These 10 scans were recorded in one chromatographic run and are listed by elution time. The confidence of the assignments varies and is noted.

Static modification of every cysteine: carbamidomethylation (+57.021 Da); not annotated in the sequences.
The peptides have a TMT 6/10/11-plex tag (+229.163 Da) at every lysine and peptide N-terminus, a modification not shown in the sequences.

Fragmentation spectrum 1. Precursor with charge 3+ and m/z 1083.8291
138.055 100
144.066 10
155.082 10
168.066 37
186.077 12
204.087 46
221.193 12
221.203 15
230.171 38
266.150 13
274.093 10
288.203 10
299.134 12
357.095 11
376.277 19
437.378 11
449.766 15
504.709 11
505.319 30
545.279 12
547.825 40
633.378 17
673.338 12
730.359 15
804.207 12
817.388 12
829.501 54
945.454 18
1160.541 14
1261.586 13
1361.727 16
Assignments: {"155.082": "internal PG", "230.171": "tag ion", "376.277": "y1", "449.766": "y6-98(2+)", "505.319": "y2", "545.279": "b3", "547.825": "y8-98(2+)", "633.378": "y3", "673.338": "b5", "730.359": "b6", "817.388": "b7", "829.501": "y5", "945.454": "b8", "1160.541": "b10", "1261.586": "b11"}
Ranking:
* DAEAGGSQSQTPGSTASS[Phospho]EPVS[Phospho]PVQEK: doubtful
* DAEAGGSQSQTPGSTAS[Phospho]SEPVS[Phospho]PVQEK: doubtful
* DAEAGGSQSQTPGS[Phospho]TASSEPVS[Phospho]PVQEK: doubtful
* DAEAGGSQSQTPGST[Phospho]ASSEPVS[Phospho]PVQEK: doubtful
Source protein: Rho GTPase-activating protein 32 (Arhgap32, Q811P8)
Taxon: Mus musculus

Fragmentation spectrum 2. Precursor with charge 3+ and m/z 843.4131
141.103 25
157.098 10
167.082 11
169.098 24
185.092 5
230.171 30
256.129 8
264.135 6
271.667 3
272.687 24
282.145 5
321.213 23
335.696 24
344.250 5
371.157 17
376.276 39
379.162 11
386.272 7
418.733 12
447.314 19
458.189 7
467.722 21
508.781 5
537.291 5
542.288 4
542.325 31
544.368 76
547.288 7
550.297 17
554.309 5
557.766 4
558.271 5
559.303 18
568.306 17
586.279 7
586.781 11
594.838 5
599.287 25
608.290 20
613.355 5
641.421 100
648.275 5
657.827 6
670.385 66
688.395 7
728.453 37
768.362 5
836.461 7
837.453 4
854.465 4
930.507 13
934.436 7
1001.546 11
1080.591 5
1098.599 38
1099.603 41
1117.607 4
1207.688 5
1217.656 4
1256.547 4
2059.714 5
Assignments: {"141.103": "internal PA-28", "157.098": "internal SP-28", "167.082": "internal SP-18", "169.098": "internal PA", "185.092": "internal SP", "230.171": "tag ion", "256.129": "internal PAS", "264.135": "internal SPP-18", "271.667": "b3-98(2+)", "272.687": "y3(2+)", "282.145": "internal SPP", "321.213": "y4(2+)", "335.696": "b4-98(2+)", "371.157": "internal PASD", "376.276": "y1", "386.272": "b1", "447.314": "y2", "458.189": "internal PASDS", "467.722": "b6-98(2+)", "542.325": "b3-98", "544.368": "y3", "641.421": "y4", "670.385": "b4-98", "728.453": "y5", "768.362": "b4", "930.507": "y7", "934.436": "b6-98", "1001.546": "y8", "1080.591": "y9-18", "1098.599": "y9", "1099.603": "y9+i"}
Ranking:
* RSS[Phospho]QPS[Phospho]PTTVPASDSPPAK: tentative
* RS[Phospho]SQPS[Phospho]PTTVPASDSPPAK: tentative
Source protein: MAP7 domain-containing protein 1 (Map7d1, A2AJI0)
Taxon: Mus musculus

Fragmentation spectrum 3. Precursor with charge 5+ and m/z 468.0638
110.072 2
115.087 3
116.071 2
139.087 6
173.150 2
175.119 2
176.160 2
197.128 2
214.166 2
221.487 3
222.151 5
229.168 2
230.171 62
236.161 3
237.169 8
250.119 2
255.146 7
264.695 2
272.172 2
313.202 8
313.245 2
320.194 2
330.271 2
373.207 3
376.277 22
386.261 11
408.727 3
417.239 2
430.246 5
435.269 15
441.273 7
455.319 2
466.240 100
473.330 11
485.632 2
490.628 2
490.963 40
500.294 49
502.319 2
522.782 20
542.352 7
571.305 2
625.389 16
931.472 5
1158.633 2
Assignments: {"230.171": "tag ion", "237.169": "y2(2+)", "373.207": "b4(2+)", "376.277": "y1", "408.727": "b5(2+)", "455.319": "y2-18", "466.240": "b6(2+)", "473.330": "y2", "500.294": "b9(3+)", "522.782": "b7(2+)", "542.352": "y3-98", "571.305": "b8(2+)", "931.472": "b6"}
Ranking:
* ERTEADLPKPTS[Phospho]PK: fairly confident
* ERTEADLPKPT[Phospho]SPK: doubtful
Modified residues: phosphorylation on S12
Mass error: +3.0 ppm
Explained intensity: 64%
Backbone bonds with an ion: 8 of 13

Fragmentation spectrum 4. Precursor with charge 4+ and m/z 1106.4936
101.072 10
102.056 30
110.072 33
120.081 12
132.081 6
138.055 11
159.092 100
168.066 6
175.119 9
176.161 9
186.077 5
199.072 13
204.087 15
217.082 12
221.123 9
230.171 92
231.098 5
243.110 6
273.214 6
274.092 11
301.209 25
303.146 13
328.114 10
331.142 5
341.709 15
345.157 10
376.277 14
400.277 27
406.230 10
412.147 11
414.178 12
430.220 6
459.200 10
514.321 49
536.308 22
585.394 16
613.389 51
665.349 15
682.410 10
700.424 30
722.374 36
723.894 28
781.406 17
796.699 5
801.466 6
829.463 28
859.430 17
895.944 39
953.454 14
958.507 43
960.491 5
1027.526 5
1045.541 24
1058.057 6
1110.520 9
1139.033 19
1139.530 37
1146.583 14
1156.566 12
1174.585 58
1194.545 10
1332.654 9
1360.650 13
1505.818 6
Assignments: {"101.072": "Q immonium", "102.056": "E immonium", "110.072": "H immonium", "120.081": "F immonium", "159.092": "W immonium", "199.072": "internal SE-18", "217.082": "internal SE", "230.171": "tag ion", "231.098": "internal TE", "243.110": "internal QGG", "273.214": "a1", "301.209": "b1", "376.277": "y1", "400.277": "b2", "430.220": "y5(2+)", "514.321": "b3", "536.308": "y2", "585.394": "a4", "613.389": "b4", "665.349": "y3", "682.410": "b5-18", "700.424": "b5", "722.374": "y4", "723.894": "y8(2+)", "781.406": "y9(2+)", "801.466": "a6", "829.463": "b6", "859.430": "y5", "895.944": "y12(2+)", "953.454": "y13(2+)", "958.507": "b7", "1027.526": "b8-18", "1045.541": "b8", "1110.520": "y16(2+)", "1139.033": "y17(2+)", "1139.530": "y17(2+)+i", "1146.583": "a9", "1156.566": "b9-18", "1174.585": "b9", "1194.545": "y18-17(2+)"}
Ranking:
* AVNVSEESEWTENS[Phospho]FQGGQEDGGDDKETHGECK: leaning
* AVNVSEESEWT[Phospho]ENSFQGGQEDGGDDKETHGECK: doubtful
Source protein: Protein phosphatase 1E (Ppm1e, Q80TL0)
Taxon: Mus musculus

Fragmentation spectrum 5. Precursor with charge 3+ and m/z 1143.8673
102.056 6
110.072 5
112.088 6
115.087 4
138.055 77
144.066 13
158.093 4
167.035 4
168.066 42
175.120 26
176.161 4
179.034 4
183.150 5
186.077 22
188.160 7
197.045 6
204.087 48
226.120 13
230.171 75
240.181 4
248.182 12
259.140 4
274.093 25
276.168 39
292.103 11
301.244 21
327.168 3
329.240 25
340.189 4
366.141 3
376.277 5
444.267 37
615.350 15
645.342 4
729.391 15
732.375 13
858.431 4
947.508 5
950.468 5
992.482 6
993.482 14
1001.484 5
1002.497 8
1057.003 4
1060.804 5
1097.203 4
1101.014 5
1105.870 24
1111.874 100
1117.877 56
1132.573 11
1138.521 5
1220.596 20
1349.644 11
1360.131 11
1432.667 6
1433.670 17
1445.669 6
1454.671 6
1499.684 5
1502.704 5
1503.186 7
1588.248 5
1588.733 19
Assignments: {"102.056": "E immonium", "112.088": "R-17 immonium", "158.093": "y1-17", "175.120": "y1", "230.171": "tag ion", "259.140": "y2-17", "276.168": "y2", "301.244": "a1", "327.168": "internal PQT", "329.240": "b1", "340.189": "internal PLE", "444.267": "b2", "615.350": "y5", "645.342": "b4", "729.391": "y6", "732.375": "b5", "858.431": "y7", "950.468": "b16-98(2+)", "992.482": "y17-98(2+)", "1057.003": "y18-98(2+)", "1132.573": "b9", "1220.596": "y10", "1432.667": "y12"}
Ranking:
* VDNSSLTGESEPQTRS[Phospho]PDFTNENPLETR: leaning
* VDNSSLTGESEPQT[Phospho]RSPDFTNENPLETR: doubtful
Source protein: Sodium/potassium-transporting ATPase subunit alpha-1 (Atp1a1, Q8VDN2)
Taxon: Mus musculus

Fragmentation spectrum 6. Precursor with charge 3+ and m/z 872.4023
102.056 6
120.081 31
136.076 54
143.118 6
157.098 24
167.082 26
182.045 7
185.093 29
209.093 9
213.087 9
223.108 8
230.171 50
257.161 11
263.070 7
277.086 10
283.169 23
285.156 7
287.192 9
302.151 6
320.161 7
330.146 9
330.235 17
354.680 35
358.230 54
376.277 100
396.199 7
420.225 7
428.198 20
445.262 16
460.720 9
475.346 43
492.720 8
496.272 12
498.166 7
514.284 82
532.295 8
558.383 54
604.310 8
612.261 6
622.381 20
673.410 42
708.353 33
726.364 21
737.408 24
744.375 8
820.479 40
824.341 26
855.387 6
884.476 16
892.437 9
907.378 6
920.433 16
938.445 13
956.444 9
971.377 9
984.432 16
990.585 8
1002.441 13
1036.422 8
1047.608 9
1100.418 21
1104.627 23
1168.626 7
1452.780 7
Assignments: {"102.056": "E immonium", "120.081": "F immonium", "136.076": "Y immonium", "157.098": "internal PS-28", "167.082": "internal PS-18", "185.093": "internal PS", "213.087": "internal PD", "230.171": "tag ion", "263.070": "internal DM[Oxidation]", "277.086": "internal M[Oxidation]E", "285.156": "internal GGGL", "287.192": "b1", "330.235": "a2", "358.230": "b2", "376.277": "y1", "445.262": "b3", "475.346": "y2", "514.284": "b4-98", "558.383": "y3-64", "612.261": "b4", "622.381": "y3", "673.410": "y4-64", "726.364": "b6-98", "737.408": "y4", "820.479": "y5-64", "824.341": "b6", "884.476": "y5", "907.378": "b7-64", "971.377": "b7", "990.585": "y7-64", "1002.441": "b8-98", "1036.422": "b8-64", "1047.608": "y8-64", "1100.418": "b8", "1104.627": "y9-64", "1168.626": "y9"}
Ranking:
* GASS[Phospho]PDM[Oxidation]EPSYGGGLFDM[Oxidation]VK: confident
Modified residues: phosphorylation on S4, oxidation on M7 and oxidation on M18
Mass error: +4.3 ppm
Explained intensity: 74%
Backbone bonds with an ion: 13 of 19
Source protein: Auxilin (Dnajc6, Q80TZ3)
Taxon: Mus musculus

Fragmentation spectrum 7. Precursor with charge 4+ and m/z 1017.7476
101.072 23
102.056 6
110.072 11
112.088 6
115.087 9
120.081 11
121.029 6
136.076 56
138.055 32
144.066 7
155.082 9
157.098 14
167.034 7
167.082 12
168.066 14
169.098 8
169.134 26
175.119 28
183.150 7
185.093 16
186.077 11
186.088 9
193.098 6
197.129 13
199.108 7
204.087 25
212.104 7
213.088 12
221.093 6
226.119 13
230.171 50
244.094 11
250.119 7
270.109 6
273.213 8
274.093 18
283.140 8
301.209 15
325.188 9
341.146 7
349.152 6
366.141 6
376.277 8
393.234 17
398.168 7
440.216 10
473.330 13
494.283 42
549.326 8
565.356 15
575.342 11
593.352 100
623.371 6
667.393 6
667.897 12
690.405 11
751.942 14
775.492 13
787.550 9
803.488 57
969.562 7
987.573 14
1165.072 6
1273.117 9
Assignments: {"101.072": "Q immonium", "102.056": "E immonium", "112.088": "R-17 immonium", "120.081": "F immonium", "136.076": "Y immonium", "175.119": "y1", "230.171": "tag ion", "325.188": "internal PVQ", "393.234": "b1", "440.216": "internal PVQD", "494.283": "b2", "565.356": "a3", "575.342": "b3-18", "593.352": "b3", "690.405": "b4", "775.492": "a5", "787.550": "y4", "803.488": "b5", "969.562": "b7-18", "987.573": "b7", "1165.072": "y19-17(2+)"}
Ranking:
* YTVPLPSPVQDS[Phospho]ENLSGESGSFYEGTDDKVRR: doubtful
* YTVPLPSPVQDSENLS[Phospho]GESGSFYEGTDDKVRR: doubtful
* YTVPLPSPVQDSENLSGES[Phospho]GSFYEGTDDKVRR: doubtful
* YTVPLPSPVQDSENLSGESGS[Phospho]FYEGTDDKVRR: doubtful

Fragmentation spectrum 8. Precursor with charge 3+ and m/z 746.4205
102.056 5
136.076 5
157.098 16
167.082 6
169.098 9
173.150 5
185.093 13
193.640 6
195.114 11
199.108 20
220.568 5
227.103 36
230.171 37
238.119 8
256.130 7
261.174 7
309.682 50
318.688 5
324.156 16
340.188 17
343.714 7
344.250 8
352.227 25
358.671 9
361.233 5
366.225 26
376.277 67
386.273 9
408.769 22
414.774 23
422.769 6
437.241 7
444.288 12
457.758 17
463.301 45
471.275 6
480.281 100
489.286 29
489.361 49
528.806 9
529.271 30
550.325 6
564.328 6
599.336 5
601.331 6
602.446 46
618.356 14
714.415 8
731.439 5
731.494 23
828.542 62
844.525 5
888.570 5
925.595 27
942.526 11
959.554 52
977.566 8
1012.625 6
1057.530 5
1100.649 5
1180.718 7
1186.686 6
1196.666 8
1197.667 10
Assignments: {"102.056": "E immonium", "136.076": "Y immonium", "157.098": "internal SP-28", "167.082": "internal SP-18", "169.098": "internal PA", "185.093": "internal SP", "193.640": "b1(2+)", "195.114": "internal PP", "199.108": "internal PE-28", "227.103": "internal PE", "230.171": "tag ion", "238.119": "internal PAS-18", "256.130": "internal PAS", "309.682": "b3-98(2+)", "324.156": "internal PPE", "340.188": "internal PEL", "358.671": "b3(2+)", "366.225": "b4-98(2+)", "376.277": "y1", "386.273": "b1", "414.774": "y5(2+)", "422.769": "b5-98(2+)", "437.241": "internal PPEL", "463.301": "y6(2+)", "480.281": "b6-98(2+)", "489.361": "y2", "528.806": "b7-98(2+)", "529.271": "b6(2+)", "550.325": "internal PPELL", "564.328": "b8-98(2+)", "602.446": "y3", "618.356": "b3-98", "731.439": "b4-98", "731.494": "y4", "828.542": "y5", "844.525": "b5-98", "925.595": "y6", "959.554": "b6-98", "1012.625": "y7", "1057.530": "b6", "1180.718": "y9"}
Ranking:
* RYS[Phospho]LIDPASPPELLK: confident
Modified residues: phosphorylation on S3
Mass error: +5.5 ppm
Explained intensity: 80%
Backbone bonds with an ion: 10 of 14

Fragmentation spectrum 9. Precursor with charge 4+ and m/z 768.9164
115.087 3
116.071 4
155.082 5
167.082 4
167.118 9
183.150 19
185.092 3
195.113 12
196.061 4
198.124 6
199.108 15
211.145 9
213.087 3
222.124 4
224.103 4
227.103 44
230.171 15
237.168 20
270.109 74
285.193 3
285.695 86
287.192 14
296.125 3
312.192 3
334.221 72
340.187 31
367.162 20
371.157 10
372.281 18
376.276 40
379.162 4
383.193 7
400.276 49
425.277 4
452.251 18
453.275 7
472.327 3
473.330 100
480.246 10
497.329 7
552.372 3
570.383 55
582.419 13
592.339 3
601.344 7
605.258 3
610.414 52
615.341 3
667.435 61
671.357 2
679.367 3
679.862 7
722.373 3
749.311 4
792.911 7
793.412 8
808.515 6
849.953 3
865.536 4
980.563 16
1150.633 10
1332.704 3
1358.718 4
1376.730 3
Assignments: {"155.082": "internal PG", "167.118": "internal PP-28", "183.150": "internal IP-28", "185.092": "internal DP-28", "195.113": "internal PP", "199.108": "internal PT", "211.145": "internal IP", "213.087": "internal DP", "227.103": "internal PE", "230.171": "tag ion", "237.168": "y2(2+)", "270.109": "internal PGD", "285.695": "y3(2+)", "287.192": "b1", "312.192": "internal LPT", "334.221": "y4(2+)", "340.187": "internal PEL", "367.162": "internal PGDP", "371.157": "internal PTGD", "372.281": "a2", "376.276": "y1", "383.193": "internal LPGD", "400.276": "b2", "453.275": "internal PELL", "473.330": "y2", "480.246": "internal PGDPL", "497.329": "b3", "552.372": "y3-18", "570.383": "y3", "582.419": "a4", "610.414": "b4", "667.435": "y4", "679.367": "internal PEPELL", "808.515": "b6", "865.536": "b7", "980.563": "b8", "1150.633": "b10-98", "1376.730": "b12-98"}
Ranking:
* GIPLPTGDTS[Phospho]PEPELLPGDPLPPPK: leaning
* GIPLPTGDT[Phospho]SPEPELLPGDPLPPPK: doubtful
Source protein: Eukaryotic translation initiation factor 3 subunit G (Eif3g, Q9Z1D1)
Taxon: Mus musculus

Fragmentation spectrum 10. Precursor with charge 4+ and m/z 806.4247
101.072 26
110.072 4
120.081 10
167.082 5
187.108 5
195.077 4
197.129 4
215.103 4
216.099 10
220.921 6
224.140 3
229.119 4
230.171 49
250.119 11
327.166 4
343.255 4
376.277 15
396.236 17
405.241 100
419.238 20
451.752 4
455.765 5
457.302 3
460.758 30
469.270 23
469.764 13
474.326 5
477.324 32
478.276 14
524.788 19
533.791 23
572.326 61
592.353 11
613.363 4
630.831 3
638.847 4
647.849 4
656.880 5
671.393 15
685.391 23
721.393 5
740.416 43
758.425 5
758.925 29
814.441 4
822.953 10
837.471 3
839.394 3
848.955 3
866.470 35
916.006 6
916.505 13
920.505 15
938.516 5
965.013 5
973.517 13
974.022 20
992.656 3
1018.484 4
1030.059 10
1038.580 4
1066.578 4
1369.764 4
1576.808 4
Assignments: {"101.072": "Q immonium", "120.081": "F immonium", "187.108": "internal VS", "215.103": "internal DV", "216.099": "internal SQ", "229.119": "internal ID", "230.171": "tag ion", "327.166": "internal PTQ", "343.255": "b1", "376.277": "y1", "457.302": "b3", "477.324": "y2", "572.326": "b4", "592.353": "y3", "613.363": "y6(2+)", "656.880": "y7(2+)", "671.393": "b5", "685.391": "y8(2+)", "721.393": "y4", "740.416": "b6-98", "758.925": "y9(2+)", "814.441": "y10-17(2+)", "822.953": "y10(2+)", "837.471": "b7-98", "866.470": "y11(2+)", "916.006": "y12(2+)", "916.505": "y12(2+)+i", "938.516": "b8-98", "965.013": "y13-17(2+)", "973.517": "y13(2+)", "974.022": "y13(2+)+i", "1018.484": "b8-18", "1030.059": "y14(2+)", "1066.578": "b9-98", "1369.764": "y8"}
Ranking:
* LGGDVS[Phospho]PTQIDVSQFGSFKEDTK: leaning
* LGGDVSPT[Phospho]QIDVSQFGSFKEDTK: doubtful
Source protein: Microtubule-associated protein 1B (Map1b, P14873)
Taxon: Mus musculus

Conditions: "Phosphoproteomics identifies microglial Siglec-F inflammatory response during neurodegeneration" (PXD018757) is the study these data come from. Organism: Mus musculus. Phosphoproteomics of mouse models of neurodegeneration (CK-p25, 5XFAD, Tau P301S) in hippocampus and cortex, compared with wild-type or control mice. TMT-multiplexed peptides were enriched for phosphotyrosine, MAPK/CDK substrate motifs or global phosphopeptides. Sample conditions: method: TMT labelled, phosphopeptide enrichment, LC-MS/MS. Digested with trypsin. Fragmentation method: HCD.